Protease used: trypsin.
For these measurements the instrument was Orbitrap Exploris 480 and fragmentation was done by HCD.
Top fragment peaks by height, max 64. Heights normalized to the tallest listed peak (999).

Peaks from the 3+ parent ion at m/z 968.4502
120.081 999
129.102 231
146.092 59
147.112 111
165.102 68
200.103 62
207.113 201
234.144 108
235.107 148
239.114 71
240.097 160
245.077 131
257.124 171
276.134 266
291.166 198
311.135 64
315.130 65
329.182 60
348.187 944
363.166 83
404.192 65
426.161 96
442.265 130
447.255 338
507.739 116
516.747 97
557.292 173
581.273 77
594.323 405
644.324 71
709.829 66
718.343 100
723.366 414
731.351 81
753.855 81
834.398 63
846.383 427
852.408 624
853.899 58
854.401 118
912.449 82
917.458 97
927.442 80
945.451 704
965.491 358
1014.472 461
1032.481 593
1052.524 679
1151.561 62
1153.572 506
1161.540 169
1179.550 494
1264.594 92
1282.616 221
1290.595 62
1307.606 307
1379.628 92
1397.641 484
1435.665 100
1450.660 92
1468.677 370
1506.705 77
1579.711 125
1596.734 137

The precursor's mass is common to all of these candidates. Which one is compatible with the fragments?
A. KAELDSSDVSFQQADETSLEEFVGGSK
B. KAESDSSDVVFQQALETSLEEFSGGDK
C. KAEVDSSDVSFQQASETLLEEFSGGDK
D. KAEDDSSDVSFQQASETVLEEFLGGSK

A fits best. Count the b and y ions that match: 30 for A, 3 for B, 4 for C and 5 for D.

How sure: 99%
Matched peaks:
120.081 immonium F
129.102 y1-H2O
147.112 y1
200.103 internal QA
207.113 internal SF-CO
234.144 y2
235.107 internal SF
245.077 internal DE
257.124 internal QQ
276.134 internal FQ
291.166 y3
315.130 internal QAD
329.182 b3
348.187 y4
363.166 internal SFQ
404.192 internal FQQ
442.265 b4
447.255 y5
507.739 b10-H2O 2+
516.747 b10 2+
557.292 b5
581.273 b11-H2O 2+
594.323 y6
644.324 b6
709.829 b13-NH3 2+
718.343 b13 2+
723.366 y7
731.351 b7
753.855 b14 2+
834.398 y8-H2O
846.383 b8
852.408 y8
853.899 y16-H2O 2+
854.401 y16-H2O 2+ isotope
917.458 a9
927.442 b9-H2O
945.451 b9
965.491 y9
1014.472 b10-H2O
1032.481 b10
1052.524 y10
1151.561 a11
1153.572 y11
1161.540 b11-H2O
1179.550 b11
1264.594 y12-H2O
1282.616 y12
1307.606 b12
1379.628 y13-H2O
1397.641 y13
1435.665 b13
1450.660 y14-H2O
1468.677 y14
1506.705 b14
1579.711 y15-NH3
1596.734 y15